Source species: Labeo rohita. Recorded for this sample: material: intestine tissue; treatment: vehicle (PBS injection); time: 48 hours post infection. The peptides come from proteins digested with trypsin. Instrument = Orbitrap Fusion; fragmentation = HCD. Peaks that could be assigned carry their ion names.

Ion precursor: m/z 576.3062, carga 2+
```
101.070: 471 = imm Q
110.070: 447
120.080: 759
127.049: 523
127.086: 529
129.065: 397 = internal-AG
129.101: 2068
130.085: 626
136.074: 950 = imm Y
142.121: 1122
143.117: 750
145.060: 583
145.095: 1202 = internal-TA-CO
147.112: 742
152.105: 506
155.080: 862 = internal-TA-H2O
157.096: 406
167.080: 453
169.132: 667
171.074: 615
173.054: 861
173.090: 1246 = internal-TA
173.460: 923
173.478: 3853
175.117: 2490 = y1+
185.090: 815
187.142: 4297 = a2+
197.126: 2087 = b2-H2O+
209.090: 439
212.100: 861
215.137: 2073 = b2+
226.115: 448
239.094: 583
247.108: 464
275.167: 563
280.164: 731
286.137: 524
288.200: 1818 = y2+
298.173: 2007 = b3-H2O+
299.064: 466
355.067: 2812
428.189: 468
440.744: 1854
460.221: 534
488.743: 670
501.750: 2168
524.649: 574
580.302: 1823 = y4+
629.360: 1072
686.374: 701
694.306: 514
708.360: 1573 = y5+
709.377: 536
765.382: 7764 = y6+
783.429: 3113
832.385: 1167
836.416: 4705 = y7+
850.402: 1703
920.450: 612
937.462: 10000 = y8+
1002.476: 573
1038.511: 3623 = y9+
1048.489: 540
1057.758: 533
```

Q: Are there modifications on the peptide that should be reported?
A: Negative.

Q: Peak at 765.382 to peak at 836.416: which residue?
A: Peak-to-peak difference 71.034; matches alanine (A), residue mass 71.037.

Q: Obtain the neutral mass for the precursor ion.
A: Evaluating 2 × (m/z − 1.00728) gives 1150.598 Da.

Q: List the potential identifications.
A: ITTAGQYELR
How sure: 99%

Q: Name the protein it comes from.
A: Tenascin (H4Q32_003375, A0ABQ8MQB5), residues 2153 to 2162; the same sequence is also encoded elsewhere (other genes: 2).